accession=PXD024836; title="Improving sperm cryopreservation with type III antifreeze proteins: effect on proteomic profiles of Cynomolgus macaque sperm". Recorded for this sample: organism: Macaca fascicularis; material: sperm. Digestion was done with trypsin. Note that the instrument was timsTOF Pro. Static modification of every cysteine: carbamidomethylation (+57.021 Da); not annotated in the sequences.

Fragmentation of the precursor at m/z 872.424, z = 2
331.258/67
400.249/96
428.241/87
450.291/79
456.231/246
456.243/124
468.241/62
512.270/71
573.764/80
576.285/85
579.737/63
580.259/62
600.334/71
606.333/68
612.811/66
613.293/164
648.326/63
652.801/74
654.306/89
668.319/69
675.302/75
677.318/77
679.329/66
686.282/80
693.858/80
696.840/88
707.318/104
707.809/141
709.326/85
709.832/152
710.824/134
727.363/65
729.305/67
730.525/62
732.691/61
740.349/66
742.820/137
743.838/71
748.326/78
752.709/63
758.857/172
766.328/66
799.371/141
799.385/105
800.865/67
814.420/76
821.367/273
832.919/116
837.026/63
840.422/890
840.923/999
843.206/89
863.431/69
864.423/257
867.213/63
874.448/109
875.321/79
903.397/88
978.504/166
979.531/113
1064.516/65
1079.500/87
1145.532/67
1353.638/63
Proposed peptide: LNVEM[+15.9949]YHEIMHALK
ID confidence: 90%
Theoretical neutral mass: 1742.8484 Da; Explained intensity: 40%; Bonds covered: 9 of 13; Precursor neutral mass: 1742.833 Da; Specificity: one end was not made by the enzyme; Order not fixed by the main ion series: L1-N2, M5-Y6, E8-I9, M10-H11
Labelled peaks: parent-CH4SO++ 13C 840.92, parent-CH4SO++ 840.42, y12++ 758.86, y8 978.50, b12++ 742.82, b4 456.24, b13++ 799.39, b11++ 707.32, b7 903.40, y11++ 709.33, b6-H2O 748.33, parent-H2O++ 863.43, b9 1145.53, b6 766.33